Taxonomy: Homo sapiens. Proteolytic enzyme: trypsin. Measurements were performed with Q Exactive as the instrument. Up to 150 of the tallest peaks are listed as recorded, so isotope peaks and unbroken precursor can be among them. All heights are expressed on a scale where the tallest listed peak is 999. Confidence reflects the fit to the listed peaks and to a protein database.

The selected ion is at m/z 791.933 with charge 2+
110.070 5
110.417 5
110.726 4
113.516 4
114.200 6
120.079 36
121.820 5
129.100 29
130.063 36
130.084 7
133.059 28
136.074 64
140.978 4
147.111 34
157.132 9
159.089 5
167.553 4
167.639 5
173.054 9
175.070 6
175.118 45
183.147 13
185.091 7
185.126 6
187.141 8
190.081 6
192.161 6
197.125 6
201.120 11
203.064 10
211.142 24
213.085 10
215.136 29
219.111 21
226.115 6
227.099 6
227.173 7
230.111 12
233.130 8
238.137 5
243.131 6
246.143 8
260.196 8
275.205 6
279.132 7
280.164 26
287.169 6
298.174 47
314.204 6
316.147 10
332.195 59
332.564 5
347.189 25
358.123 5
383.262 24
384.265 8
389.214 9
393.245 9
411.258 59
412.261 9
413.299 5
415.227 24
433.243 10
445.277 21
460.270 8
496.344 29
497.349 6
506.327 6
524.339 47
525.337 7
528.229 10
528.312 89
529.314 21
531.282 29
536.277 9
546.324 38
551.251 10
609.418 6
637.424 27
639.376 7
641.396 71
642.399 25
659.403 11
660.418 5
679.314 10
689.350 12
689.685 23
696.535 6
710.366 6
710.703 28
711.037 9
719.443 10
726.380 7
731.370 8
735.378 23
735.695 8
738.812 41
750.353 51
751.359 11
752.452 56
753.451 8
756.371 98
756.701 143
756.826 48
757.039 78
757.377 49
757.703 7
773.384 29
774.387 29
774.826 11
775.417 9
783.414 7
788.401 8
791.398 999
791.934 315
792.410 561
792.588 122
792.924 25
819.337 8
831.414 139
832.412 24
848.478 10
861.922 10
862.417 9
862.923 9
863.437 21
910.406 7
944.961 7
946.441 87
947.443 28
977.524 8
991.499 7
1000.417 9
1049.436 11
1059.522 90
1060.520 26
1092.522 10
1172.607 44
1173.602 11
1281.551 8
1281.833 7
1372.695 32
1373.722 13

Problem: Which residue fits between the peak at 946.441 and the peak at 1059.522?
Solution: It works out to 113.081, which fits leucine or isoleucine (L/I) (residue mass 113.084).

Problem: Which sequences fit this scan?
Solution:
  LPSLLLDPTEETVR, 99%

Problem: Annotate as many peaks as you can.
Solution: 175.12 y1, 183.15 a2, 211.14 b2, 280.16 b3-H2O, 298.17 b3, 314.20 SLL internal, 383.26 a4, 384.27 a4 M+1, 393.25 b4-H2O, 411.26 b4, 412.26 b4 M+1, 496.34 a5, 497.35 a5 M+1, 506.33 b5-H2O, 524.34 b5, 637.42 b6, 726.38 y13-H2O++, 752.45 b7, 753.45 b7 M+1, 783.41 precursor-NH3++, 791.93 precursor++, 831.41 y7, 832.41 y7 M+1, 946.44 y8, 947.44 y8 M+1, 1059.52 y9, 1060.52 y9 M+1, 1172.61 y10, 1173.60 y10 M+1

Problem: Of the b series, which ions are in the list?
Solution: b2, b3, b4, b5, b6 and b7.